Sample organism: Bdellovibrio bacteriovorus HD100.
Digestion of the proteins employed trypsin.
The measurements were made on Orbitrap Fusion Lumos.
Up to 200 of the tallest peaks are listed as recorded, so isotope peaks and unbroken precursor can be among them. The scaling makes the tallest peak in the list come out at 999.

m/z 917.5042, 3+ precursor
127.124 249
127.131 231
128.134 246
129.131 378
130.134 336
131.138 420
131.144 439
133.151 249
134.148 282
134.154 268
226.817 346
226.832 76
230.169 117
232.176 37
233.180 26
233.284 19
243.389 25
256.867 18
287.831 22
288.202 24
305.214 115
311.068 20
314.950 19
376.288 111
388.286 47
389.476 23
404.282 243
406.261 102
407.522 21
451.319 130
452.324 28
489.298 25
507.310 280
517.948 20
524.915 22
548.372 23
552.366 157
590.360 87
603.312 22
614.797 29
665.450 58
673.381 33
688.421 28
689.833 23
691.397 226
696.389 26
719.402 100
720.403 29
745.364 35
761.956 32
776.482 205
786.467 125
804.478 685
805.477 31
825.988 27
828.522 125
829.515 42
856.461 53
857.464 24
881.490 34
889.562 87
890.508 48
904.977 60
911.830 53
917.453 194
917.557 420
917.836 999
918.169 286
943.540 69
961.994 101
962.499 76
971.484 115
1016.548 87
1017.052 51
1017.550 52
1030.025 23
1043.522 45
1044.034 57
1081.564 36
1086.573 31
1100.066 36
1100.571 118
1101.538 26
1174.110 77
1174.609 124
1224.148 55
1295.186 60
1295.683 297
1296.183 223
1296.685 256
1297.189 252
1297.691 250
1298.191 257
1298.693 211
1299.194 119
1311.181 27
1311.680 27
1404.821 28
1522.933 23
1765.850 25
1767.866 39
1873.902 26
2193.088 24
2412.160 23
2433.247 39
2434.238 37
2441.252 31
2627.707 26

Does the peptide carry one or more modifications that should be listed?
Yes. Mods: a TMTpro tag on the N-terminus, a TMTpro tag on K9 and a TMTpro tag on K14.

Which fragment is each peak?
451.319: y1 +K[TMTpro]
552.366: y2 +T
665.450: y3 +L
943.540: y5 +DY
688.421: y6++ +K[TMTpro]
761.956: y7++ +F
825.988: y8++ +Q
890.508: y9++ +E
1016.548: y11++ +HD
1174.110: y13++ +WE
404.282: b1 +[TMTpro]-V
590.360: b2 +W
719.402: b3 +E
856.461: b4 +H
971.484: b5 +D
614.797: b7++ +EQ
961.994: b10++ +FK[TMTpro]D
1043.522: b11++ +Y
1100.066: b12++ +L
376.288: a1
911.830: p-NH3+++
305.214: cleaved tag
127.124: tag reporter
127.131: tag reporter
128.134: tag reporter
129.131: tag reporter
130.134: tag reporter
131.138: tag reporter
131.144: tag reporter
133.151: tag reporter
134.148: tag reporter
134.154: tag reporter
452.324: y1 isotope
720.403: b3 isotope
857.464: b4 isotope
962.499: b10++ isotope
1017.052: y11++ isotope
1017.550: y11++ 2nd isotope
1174.609: y13++ isotope

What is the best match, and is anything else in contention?
[TMTpro]-VWEHDEQFK[TMTpro]DYLTK[TMTpro]
Confidence in the match: 99%

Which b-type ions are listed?
b1, b2, b3, b4, b5, b7, b10, b11 and b12.